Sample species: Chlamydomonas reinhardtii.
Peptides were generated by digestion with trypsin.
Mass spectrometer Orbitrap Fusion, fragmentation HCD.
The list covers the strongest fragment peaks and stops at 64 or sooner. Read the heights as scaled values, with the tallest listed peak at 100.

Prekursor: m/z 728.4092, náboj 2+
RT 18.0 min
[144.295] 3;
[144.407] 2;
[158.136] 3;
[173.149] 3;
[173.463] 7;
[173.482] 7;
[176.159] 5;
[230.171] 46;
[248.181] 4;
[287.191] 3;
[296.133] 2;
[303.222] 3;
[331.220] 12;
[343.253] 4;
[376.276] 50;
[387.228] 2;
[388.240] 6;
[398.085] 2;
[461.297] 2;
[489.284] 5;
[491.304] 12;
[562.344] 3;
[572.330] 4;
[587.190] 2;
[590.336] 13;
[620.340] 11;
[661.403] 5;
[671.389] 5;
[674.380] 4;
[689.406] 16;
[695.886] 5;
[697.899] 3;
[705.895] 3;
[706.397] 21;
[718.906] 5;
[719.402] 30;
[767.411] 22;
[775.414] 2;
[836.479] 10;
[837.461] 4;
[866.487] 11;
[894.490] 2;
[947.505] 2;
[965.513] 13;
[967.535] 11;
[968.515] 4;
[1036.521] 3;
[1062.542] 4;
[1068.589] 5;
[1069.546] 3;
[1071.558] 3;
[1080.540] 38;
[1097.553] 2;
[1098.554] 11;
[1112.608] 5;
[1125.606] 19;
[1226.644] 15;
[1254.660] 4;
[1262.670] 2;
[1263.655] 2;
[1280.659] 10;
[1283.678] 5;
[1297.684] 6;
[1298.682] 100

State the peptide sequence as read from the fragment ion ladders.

With m/z 728.4092 and charge 2+, the precursor has a neutral mass of 1454.804 Da.

y ladder (C-terminus first), start = water + proton (19.018):
y1 376.276: +357.258 = K(+229.16)
y2 491.304: +115.028 = D
y3 620.340: +129.036 = E
y4 767.411: +147.071 = F
y5 866.487: +99.076 = V
y6 967.535: +101.048 = T
y7 1068.589: +101.054 = T
y8 1125.606: +57.017 = G
From the final y ion to the full peptide (MH+): 330.21 = T with the terminal +229.16

b ions in order from the N-terminus, measured from a proton (1.007):
b1 331.220: +330.213 = T with the terminal +229.16
b2 388.240: +57.020 = G
b3 489.284: +101.044 = T
b4 590.336: +101.052 = T
b5 689.406: +99.070 = V
b6 836.479: +147.073 = F
b7 965.513: +129.034 = E
b8 1080.540: +115.027 = D
MH+ minus water minus the last b ion: 357.26 = K(+229.16)

This spectrum was matched to [TMT6plex]-TGTTVFEDK[TMT6plex], which has a computed mass of 1454.802 Da.

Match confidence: almost certain
Assignments:
tag ion	230.171
a1	303.222
b1	331.220
y1	376.276
b2	388.240
a3	461.297
b3	489.284
y2	491.304
a4	562.344
b4-H2O	572.330
b4	590.336
y3	620.340
b5-H2O	671.389
b5	689.406
p-H2O++	719.402
y4	767.411
b6	836.479
y5	866.487
b7-H2O	947.505
b7	965.513
y6	967.535
b8-H2O	1062.542
y7	1068.589
b8	1080.540
y8	1125.606